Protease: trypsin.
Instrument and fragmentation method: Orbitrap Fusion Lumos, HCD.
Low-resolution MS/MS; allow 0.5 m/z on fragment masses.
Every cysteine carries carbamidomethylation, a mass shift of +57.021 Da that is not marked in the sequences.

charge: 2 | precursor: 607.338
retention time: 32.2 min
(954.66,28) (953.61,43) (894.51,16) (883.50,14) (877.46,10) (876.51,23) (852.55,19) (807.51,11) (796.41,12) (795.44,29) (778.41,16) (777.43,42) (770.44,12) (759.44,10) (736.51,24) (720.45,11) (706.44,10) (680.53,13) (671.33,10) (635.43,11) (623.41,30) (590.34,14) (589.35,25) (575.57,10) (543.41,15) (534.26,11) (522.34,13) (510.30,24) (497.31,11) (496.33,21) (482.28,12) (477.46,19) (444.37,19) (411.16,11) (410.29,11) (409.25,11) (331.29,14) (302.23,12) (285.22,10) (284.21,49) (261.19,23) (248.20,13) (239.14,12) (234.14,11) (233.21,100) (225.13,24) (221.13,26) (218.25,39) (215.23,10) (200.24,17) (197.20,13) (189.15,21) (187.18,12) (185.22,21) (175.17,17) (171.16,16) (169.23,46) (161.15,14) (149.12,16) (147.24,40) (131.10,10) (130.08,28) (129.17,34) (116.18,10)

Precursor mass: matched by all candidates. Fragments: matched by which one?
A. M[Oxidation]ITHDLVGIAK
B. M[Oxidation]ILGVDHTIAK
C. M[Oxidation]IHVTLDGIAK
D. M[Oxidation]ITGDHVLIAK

Candidate D. Per candidate, the matched b and y ions number 9 for A, 9 for B, 9 for C and 15 for D.

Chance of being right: 0.99
Fragment matches: 129.17 -> y1-H2O; 147.24 -> y1; 200.24 -> y2-H2O; 218.25 -> y2; 233.21 -> a2; 261.19 -> b2; 331.29 -> y3; 444.37 -> y4; 477.46 -> y9^2; 534.26 -> b5; 543.41 -> y5; 671.33 -> b6; 680.53 -> y6; 770.44 -> b7; 795.44 -> y7; 796.41 -> y7 isotope; 852.55 -> y8; 883.50 -> b8; 953.61 -> y9; 954.66 -> y9 isotope